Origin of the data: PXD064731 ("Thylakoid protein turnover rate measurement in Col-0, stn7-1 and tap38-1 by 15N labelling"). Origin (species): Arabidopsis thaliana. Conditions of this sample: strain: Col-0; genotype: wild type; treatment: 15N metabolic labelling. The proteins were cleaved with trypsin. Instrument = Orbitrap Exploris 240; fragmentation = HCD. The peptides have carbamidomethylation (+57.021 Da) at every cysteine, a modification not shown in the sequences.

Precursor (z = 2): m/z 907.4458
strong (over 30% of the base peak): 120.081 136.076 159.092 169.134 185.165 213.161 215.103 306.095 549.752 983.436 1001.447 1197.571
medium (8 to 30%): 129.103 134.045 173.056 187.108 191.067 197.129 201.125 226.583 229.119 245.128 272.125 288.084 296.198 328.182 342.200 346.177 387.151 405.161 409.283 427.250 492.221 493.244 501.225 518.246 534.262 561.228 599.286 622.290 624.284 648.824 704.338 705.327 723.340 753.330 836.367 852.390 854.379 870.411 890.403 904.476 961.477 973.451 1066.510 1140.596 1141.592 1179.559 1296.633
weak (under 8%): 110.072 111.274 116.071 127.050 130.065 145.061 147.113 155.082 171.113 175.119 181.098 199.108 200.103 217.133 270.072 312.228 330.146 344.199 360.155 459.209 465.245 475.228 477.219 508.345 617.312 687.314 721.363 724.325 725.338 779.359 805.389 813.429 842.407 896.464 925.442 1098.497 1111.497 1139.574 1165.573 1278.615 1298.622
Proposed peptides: {"MPTFFETFPVVLVDGD": "98%"}
Mods: none; Calculated monoisotopic mass: 1812.8644 Da; Precursor mass error: +7.0 ppm; Bond coverage: 13 of 15; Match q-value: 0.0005; Protein's organism: Arabidopsis thaliana
Ions assigned:
- immonium F, 120.081
- y_1, 134.045
- y_2-H2O, 173.056
- y_2, 191.067
- internal-VDG, 272.125
- y_3-H2O, 288.084
- internal-PVV, 296.198
- y_3, 306.095
- internal-VVL, 312.228
- b_3, 330.146
- internal-FPV, 344.199
- internal-PTF, 346.177
- y_4-H2O, 387.151
- y_4, 405.161
- internal-PVVL, 409.283
- b_4-H2O, 459.209
- b_4, 477.219
- internal-PTFF, 493.244
- y_5, 518.246
- y_6, 617.312
- internal-PTFFE, 622.290
- b_5, 624.284
- internal-PTFFET, 723.340
- a_6, 725.338
- b_6, 753.330
- y_8, 813.429
- b_7-H2O, 836.367
- b_7, 854.379
- a_8, 973.451
- b_8-H2O, 983.436
- b_8, 1001.447
- b_9, 1098.497
- b_10-H2O, 1179.559
- b_10, 1197.571
- b_11-H2O, 1278.615
- b_11, 1296.633